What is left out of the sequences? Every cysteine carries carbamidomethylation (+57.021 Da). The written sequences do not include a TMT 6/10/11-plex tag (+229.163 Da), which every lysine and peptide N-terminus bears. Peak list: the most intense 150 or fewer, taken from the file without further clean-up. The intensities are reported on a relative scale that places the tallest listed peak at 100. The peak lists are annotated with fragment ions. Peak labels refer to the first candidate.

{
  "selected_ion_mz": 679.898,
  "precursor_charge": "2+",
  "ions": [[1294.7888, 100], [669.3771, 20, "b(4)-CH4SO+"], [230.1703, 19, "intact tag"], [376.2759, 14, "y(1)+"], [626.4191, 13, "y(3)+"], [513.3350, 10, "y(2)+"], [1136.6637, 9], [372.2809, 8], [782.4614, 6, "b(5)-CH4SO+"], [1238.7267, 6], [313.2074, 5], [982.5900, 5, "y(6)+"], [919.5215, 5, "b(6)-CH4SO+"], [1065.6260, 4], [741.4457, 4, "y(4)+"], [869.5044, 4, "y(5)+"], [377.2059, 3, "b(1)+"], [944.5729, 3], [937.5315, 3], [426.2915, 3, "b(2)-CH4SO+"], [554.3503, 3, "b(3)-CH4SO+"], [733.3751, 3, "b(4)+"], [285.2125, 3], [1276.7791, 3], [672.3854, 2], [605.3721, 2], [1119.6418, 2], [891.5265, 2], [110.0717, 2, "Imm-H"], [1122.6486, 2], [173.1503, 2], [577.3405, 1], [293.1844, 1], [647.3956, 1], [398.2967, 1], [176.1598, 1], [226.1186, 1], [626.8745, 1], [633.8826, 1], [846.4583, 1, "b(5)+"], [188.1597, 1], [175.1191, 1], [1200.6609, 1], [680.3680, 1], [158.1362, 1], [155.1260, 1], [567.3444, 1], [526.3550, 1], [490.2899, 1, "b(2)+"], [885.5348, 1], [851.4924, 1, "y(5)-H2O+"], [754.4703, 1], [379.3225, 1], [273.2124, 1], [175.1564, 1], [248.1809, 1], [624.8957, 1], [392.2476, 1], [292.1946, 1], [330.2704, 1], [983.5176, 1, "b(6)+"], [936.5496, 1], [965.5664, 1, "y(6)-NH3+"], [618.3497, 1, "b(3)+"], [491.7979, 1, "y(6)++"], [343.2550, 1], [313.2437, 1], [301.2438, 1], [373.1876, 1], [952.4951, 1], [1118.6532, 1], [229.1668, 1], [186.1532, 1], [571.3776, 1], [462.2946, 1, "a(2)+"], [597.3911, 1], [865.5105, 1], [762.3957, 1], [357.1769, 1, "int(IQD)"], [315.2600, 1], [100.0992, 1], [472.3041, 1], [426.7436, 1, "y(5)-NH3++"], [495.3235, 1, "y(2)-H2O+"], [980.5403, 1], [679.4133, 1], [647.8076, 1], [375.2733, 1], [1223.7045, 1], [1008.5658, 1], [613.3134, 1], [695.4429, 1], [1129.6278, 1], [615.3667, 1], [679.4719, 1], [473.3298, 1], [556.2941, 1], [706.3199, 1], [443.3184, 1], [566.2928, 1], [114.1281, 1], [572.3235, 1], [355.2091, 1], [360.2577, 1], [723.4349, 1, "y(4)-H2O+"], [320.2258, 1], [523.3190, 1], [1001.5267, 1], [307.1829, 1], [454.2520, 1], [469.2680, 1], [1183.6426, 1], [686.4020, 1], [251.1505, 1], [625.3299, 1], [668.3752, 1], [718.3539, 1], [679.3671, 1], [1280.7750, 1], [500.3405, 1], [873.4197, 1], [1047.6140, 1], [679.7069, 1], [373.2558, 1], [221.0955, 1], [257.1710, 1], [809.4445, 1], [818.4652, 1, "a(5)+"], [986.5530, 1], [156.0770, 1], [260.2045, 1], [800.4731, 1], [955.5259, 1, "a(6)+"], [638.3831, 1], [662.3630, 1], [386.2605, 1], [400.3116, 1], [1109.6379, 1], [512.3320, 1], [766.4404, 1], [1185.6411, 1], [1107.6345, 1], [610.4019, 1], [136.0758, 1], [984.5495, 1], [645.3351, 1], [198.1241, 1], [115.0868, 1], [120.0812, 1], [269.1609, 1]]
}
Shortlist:
1. M(ox)IQDLHK (prob. 0.99)
PTMs: oxidation on M1
Molecular formula: C54[13C]8H105N13[15N]2O16S
Theoretical neutral mass: 1357.7794 Da
Explained intensity: 37%
Protein: Ribosome-binding factor A (rbfA, P65966)
Position in protein: 107-113
Neutral mass: 1357.781 Da

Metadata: The biological source of the sample is Staphylococcus aureus. The sample: tmt mix: ticagrelor doses and temperatures (2D thermal proteome profiling). Digested with trypsin. The instrument in this experiment was Q Exactive.